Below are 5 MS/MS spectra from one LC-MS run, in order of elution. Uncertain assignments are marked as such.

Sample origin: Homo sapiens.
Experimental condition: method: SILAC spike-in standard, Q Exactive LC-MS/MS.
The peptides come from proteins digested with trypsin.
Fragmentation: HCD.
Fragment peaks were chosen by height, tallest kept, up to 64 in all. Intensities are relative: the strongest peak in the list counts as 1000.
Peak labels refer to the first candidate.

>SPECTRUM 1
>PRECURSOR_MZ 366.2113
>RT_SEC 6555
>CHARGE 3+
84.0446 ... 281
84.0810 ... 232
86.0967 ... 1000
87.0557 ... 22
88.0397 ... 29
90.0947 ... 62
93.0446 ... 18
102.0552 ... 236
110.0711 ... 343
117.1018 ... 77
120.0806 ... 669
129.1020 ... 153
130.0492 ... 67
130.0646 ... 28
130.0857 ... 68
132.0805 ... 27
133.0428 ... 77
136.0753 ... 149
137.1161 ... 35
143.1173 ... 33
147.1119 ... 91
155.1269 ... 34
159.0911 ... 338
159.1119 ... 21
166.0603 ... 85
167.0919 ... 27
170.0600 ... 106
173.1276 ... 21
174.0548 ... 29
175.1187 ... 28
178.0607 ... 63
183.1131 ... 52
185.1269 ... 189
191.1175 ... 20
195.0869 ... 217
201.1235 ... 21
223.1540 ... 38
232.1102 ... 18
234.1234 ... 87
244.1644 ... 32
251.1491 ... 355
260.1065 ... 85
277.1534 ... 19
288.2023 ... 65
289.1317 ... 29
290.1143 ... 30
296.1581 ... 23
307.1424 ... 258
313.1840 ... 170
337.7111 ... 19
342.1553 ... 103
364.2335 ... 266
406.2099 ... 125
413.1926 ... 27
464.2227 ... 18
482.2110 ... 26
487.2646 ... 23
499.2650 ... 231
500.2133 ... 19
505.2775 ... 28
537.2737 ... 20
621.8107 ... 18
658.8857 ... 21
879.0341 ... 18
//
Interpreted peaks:
  147.1119 y1 +K
  307.1424 y2 +C(+57.02)
  406.2099 y3 +V
  505.2775 y4 +V
  251.1491 b2 +LH
  364.2335 b3 +I
  129.1020 y1-H2O
  130.0857 y1-NH3
  289.1317 y2-H2O
  290.1143 y2-NH3
  487.2646 y4-H2O
  223.1540 a2
  84.0810 immonium K-NH3
  86.0967 immonium L/I
  110.0711 immonium H
  133.0428 immonium C(cam)
Suggested sequence: LHIVQ(+0.98)VVC(+57.02)K (confidence 98%)
Molecular formula: C49H85N13O13S
Share of listed intensity explained: 44%
Species: Homo sapiens

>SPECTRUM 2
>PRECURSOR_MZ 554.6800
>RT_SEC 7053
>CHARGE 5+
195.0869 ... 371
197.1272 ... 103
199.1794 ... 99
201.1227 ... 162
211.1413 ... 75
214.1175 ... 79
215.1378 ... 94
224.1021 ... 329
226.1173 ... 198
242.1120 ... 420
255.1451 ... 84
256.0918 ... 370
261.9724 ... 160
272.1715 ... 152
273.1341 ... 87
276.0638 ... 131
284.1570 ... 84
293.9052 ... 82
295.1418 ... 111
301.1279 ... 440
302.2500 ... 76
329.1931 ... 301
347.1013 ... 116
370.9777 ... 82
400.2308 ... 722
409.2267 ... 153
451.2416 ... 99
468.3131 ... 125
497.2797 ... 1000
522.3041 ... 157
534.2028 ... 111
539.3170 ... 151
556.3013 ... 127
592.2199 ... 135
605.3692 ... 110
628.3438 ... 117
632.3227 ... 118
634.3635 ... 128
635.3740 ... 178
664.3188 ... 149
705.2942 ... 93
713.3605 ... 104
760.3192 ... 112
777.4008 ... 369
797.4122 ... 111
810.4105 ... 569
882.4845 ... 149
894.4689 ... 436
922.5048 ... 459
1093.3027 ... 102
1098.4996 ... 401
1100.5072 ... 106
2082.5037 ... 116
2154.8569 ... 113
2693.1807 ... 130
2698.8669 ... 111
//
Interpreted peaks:
  272.1715 y2 +PR
  329.1931 y3 +G
  400.2308 y4 +A
  497.2797 y5 +P
  797.4122 y9
  894.4689 y10 +P
  632.3227 y21 3+
  195.0869 b2 +GH
  664.3188 b7
  777.4008 b8 +L
  255.1451 y2-NH3
  295.1418 b6-H2O 2+
  224.1021 internal PGS-H2O
  226.1173 internal GAP
  242.1120 internal PGS
Suggested sequence: GHNGLQGLPGIAGHHGDQGAPGSVGPAGPR at M+1 (confidence 90%)
Molecular formula: C117H182N42O37
Share of listed intensity explained: 43%
Species: Homo sapiens

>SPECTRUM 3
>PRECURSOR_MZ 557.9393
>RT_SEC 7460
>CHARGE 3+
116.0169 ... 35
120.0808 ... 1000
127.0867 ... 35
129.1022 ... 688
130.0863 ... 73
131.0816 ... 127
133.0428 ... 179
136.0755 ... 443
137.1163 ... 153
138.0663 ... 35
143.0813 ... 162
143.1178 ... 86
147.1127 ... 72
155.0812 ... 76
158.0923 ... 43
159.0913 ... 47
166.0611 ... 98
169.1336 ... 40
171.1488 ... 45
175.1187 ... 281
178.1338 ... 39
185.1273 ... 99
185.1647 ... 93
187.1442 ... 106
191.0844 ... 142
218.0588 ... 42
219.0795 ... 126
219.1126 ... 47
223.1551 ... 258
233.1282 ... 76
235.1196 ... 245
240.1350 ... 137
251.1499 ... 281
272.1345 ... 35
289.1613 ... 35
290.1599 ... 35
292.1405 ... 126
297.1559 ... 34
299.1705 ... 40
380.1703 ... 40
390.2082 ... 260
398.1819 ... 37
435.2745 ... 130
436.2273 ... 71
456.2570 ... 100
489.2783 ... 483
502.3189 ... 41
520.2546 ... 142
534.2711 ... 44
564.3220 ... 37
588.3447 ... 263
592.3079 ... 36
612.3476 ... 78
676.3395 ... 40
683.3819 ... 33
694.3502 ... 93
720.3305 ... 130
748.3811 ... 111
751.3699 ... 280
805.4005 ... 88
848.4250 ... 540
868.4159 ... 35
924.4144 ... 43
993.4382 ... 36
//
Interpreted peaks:
  175.1187 y1 +R
  289.1613 y2 +N
  390.2082 y3 +T
  489.2783 y4 +V
  588.3447 y5 +V
  748.3811 y6 +C(+57.02)
  805.4005 y7 +G
  155.0812 b2 +PG
  292.1405 b3 +H
  534.2711 b5 +LQ(+0.98)
  720.3305 b7 +EG
  924.4144 b9 +FG
  158.0923 y1-NH3
  272.1345 y2-NH3
  127.0867 a2
  120.0808 immonium F
  133.0428 immonium C(cam)
Suggested sequence: PGHLQ(+0.98)EGFGC(+57.02)VVTNR (confidence 90%)
Molecular formula: C71H110N22O23S
Share of listed intensity explained: 36%
Species: Homo sapiens

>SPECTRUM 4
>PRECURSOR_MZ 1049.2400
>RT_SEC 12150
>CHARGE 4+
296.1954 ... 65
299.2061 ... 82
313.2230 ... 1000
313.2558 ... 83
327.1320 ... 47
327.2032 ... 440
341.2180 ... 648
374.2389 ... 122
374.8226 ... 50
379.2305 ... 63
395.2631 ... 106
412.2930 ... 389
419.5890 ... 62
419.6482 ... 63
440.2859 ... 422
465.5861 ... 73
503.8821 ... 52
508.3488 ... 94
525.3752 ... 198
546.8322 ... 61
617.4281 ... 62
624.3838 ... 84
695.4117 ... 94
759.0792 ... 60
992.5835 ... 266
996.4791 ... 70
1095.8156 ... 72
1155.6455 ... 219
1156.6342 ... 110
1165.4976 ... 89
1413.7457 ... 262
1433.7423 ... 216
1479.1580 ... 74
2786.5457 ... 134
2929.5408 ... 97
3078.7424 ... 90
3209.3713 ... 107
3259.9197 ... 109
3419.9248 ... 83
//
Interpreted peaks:
  374.2389 y3 +VQK
  624.3838 y5 +HL
  695.4117 y6 +A
  992.5835 y9 +PSI
  1155.6455 y10 +Y
  1433.7423 y12 +YD
  341.2180 b4
  440.2859 b5 +V
  313.2230 a4
  412.2930 a5
  327.1320 internal PND
  327.2032 internal GGIV
Suggested sequence: LGGIVLPNDGQC(+57.02)HLENNM(+15.99)YTMSHYYDYPSIAHLVQK (confidence 30%); or LGGIVLPNDGQC(+57.02)HLENNMYTM(+15.99)SHYYDYPSIAHLVQK (confidence 30%); or something unlisted (confidence 40%)

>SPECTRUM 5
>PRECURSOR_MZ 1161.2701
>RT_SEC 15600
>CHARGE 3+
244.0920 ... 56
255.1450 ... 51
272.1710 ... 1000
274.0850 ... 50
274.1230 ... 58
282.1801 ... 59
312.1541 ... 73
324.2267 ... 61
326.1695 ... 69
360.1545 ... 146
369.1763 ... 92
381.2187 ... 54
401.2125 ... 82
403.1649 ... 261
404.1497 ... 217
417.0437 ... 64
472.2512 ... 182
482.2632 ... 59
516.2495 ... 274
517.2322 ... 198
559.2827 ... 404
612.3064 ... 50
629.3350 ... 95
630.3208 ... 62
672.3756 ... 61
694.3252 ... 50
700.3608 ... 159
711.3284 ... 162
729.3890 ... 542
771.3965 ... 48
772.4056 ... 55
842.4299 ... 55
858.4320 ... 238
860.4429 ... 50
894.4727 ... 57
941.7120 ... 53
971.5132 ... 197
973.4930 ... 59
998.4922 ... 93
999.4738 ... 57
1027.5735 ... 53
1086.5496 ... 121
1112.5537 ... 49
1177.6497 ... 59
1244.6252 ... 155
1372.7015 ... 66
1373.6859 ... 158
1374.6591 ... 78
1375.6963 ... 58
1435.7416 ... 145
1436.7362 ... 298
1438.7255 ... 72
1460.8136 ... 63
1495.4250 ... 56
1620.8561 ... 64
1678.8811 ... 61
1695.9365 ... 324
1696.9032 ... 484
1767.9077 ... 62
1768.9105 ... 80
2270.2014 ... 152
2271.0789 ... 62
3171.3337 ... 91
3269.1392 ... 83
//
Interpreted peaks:
  272.1710 y2 +PR
  401.2125 y3 +E
  472.2512 y4 +A
  559.2827 y5 +S
  672.3756 y6 +L
  729.3890 y7 +G
  858.4320 y8 +E
  971.5132 y9 +I
  1244.6252 y11 +C(+57.02)L
  1373.6859 y12 +Q(+0.98)
  1696.9032 y15 +PLL
  1767.9077 y16 +A
  274.1230 b2 +IC(+57.02)
  403.1649 b3 +E
  516.2495 b4 +L
  629.3350 b5 +L
  1438.7255 b13
  255.1450 y2-NH3
  1678.8811 y15-H2O
  1768.9105 b16-NH3
  282.1801 internal LAP
  324.2267 internal LLP
  369.1763 internal PEAA
  482.2632 internal PEAAI
Suggested sequence: IC(+57.02)ELLPEAAINDVYLAPLLQ(+0.98)C(+57.02)LIEGLSAEPR (confidence 98%)
Molecular formula: C155H253N37O49S2
Share of listed intensity explained: 56%
Species: Homo sapiens